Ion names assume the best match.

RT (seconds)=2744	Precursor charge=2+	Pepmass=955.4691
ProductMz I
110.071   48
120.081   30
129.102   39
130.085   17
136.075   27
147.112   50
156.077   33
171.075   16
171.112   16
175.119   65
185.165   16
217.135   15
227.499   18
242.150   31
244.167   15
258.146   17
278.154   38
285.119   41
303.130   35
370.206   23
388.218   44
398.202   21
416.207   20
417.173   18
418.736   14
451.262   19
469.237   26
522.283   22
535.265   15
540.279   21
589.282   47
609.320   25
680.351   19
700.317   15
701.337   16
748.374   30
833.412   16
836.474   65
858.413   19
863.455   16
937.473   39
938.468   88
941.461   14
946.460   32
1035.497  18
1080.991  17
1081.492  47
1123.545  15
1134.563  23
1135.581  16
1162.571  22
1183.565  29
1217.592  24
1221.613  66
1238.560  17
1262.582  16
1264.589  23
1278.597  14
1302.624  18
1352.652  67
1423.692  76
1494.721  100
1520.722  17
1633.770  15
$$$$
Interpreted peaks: 1494.721 y13 | 1423.692 y12 | 1352.652 y11 | 1221.613 y10 | 147.112 y1 | 388.218 a5 | 285.119 b4-H2O | 129.102 y1-H2O | 278.154 y2 | 303.130 b4 | 946.460 p-H2O++ | 242.150 int. GIA | 748.374 y6 | 469.237 b6-H2O | 1134.563 y9 | 522.283 y4 | 1162.571 b12 | 398.202 b5-H2O | 540.279 b7-H2O | 416.207 b5 | 1035.497 y8 | 130.085 y1-NH3
What it could be:
1. SGTGIAAMSVMRPEMIMK, probability 0.99
Modifications: none
Calculated mass: 1908.9294 Da
Precursor error: -3.0 ppm
Intensity explained: 44%
Cleavages seen: 11 of 17
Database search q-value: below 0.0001
Organism: Bos taurus

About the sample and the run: The sample originates from Bos taurus. Sample details: strain: Holstein; material: rumen epithelium. Digestion protease: trypsin. Fragment spectra were generated by HCD and measured on Q Exactive HF.